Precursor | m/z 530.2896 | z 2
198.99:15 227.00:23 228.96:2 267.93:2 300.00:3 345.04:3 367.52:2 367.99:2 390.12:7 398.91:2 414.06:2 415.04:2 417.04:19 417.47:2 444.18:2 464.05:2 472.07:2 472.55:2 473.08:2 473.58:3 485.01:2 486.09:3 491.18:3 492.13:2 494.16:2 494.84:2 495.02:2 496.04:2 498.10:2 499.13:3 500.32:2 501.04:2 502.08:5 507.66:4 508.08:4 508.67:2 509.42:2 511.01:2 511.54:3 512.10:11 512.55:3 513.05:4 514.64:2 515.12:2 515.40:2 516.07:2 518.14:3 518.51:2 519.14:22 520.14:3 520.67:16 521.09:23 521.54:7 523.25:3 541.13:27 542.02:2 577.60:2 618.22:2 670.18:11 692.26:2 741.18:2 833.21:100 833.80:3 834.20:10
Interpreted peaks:
* 541.13 = y5
* 670.18 = y6 +E
* 833.21 = y7 +Y
* 417.04 = y7 2+
* 473.58 = y8 2+ +L
* 227.00 = b2 +IL
* 390.12 = b3 +Y
* 519.14 = b4 +E
* 198.99 = a2
* 491.18 = a4
* 521.09 = precursor-H2O 2+
* 520.14 = b4 M+1
* 542.02 = y5 M+1
Leading candidate: ILYEPPAEK
Posterior probability: 0.99
Other contenders: n/a
Formula: C50H78N10O15; Calculated mass: 1058.5648 Da; Precursor error: -0.2 ppm; Explained intensity: 62%; Backbone bonds with an ion: 4 of 8; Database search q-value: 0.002; Protein's organism: Homo sapiens; Termini: one end was not made by the enzyme; Residues the ladder does not order: P5-K9

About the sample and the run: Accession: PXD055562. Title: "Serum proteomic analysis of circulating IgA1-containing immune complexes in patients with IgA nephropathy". Organism of origin: Homo sapiens. Digestion enzyme: trypsin. For these measurements the instrument was LTQ Orbitrap Velos and fragmentation was done by CID. Fragment m/z values are accurate only to about 0.5.